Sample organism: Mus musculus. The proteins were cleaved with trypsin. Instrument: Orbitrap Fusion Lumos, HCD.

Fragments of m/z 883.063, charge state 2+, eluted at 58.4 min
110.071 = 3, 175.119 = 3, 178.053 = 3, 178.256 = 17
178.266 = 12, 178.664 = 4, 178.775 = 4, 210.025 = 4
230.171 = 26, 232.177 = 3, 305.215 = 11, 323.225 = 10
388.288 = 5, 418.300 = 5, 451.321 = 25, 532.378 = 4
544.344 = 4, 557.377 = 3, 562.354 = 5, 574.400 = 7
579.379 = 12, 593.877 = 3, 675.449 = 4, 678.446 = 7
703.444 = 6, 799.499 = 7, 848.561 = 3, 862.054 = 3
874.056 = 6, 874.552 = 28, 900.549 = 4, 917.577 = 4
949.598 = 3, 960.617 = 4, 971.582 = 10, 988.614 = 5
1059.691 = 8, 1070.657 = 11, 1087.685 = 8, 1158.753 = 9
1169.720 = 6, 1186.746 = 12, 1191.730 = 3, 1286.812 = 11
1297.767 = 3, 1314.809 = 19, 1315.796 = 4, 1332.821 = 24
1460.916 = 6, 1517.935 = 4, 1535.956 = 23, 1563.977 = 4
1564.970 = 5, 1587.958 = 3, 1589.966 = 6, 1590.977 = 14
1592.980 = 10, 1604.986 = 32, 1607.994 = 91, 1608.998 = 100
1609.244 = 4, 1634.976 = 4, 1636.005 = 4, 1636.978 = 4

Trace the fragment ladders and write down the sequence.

Precursor: m/z 883.063; charge: 2+; neutral mass: 1764.111 Da.

Series: y; read from: C-terminus; start: water plus a proton (19.018):
y1 451.321: +432.303 = K(+304.21)
y2 579.379: +128.058 = Q
y3 678.446: +99.067 = V
y5 848.561: +170.115 = a gap that may be A + V, or G + L/I (this step gives no order)
y6 949.598: +101.037 = T
y8 1191.730: +242.132 = a gap that may be E + L/I (this step gives no order)
Taking the last y ion from MH+ leaves 573.39 = a gap that may be L/I + R, after taking off the terminal +304.21 (this step gives no order)

Starting from a proton (1.007), the b series reads from the N-terminus:
b1 418.300: +417.293 = L/I with the terminal +304.21
b2 574.400: +156.100 = R
b3 703.444: +129.044 = E
b5 917.577: +214.133 = a gap that may be L/I + T (this step gives no order)
b6 988.614: +71.037 = A
b7 1087.685: +99.071 = V
b8 1186.746: +99.061 = V
b9 1314.809: +128.063 = Q
Subtract the last b ion from the whole peptide (MH+, less water): 432.30 = K(+304.21)

From b 703.444, y 949.598 and the neutral mass: 113.08 = L/I

The matching peptide is [TMTpro]-IRELTAVVQK[TMTpro]; 1764.112 Da is its calculated mass. Caveat: nothing in these steps tells L from I.

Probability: 0.99
Fragment ions:
- y1, 451.321
- y2, 579.379
- y3, 678.446
- y5, 848.561
- y6, 949.598
- y8, 1191.730
- b1, 418.300
- b2, 574.400
- b3, 703.444
- b5, 917.577
- b6, 988.614
- b7, 1087.685
- b7++, 544.344
- b8, 1186.746
- b8++, 593.877
- b9, 1314.809
- y2-NH3, 562.354
- b2-NH3, 557.377
- b4-NH3, 799.499
- b5-NH3, 900.549
- b6-NH3, 971.582
- b7-NH3, 1070.657
- b8-NH3, 1169.720
- b9-NH3, 1297.767
- a3, 675.449
- a6, 960.617
- a7, 1059.691
- a8, 1158.753
- a9, 1286.812
- precursor-H2O++, 874.056
- precursor-NH3++, 874.552
- intact tag, 305.215